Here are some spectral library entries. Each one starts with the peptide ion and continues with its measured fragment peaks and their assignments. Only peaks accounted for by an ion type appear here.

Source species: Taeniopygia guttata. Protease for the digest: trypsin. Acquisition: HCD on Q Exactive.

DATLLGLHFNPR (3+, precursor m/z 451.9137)
110.072/35 (immonium H)
120.081/2 (immonium F)
143.118/12 (int LG-CO)
159.076/100 (a2)
171.113/8 (int LG)
175.119/5 (y1)
187.071/36 (b2)
187.144/45 (int TL-CO)
197.128/3 (int TL-H2O)
199.180/16 (int LL-CO)
215.139/22 (int TL)
227.175/7 (int LL)
255.144/6 (y2-NH3)
270.107/13 (b3-H2O)
272.171/12 (y2)
284.196/6 (int LLG)
285.133/2 (int HF)
288.120/7 (b3)
308.170/6 (int GLH)
335.673/10 (y5^2)
386.214/11 (y3)
420.727/7 (y7^2)
477.268/9 (y8^2)
533.283/39 (y4)
533.814/3 (y9^2)
670.343/29 (y5)
783.422/3 (y6)
840.444/24 (y7)
953.529/14 (y8)
Estimated probability: 99%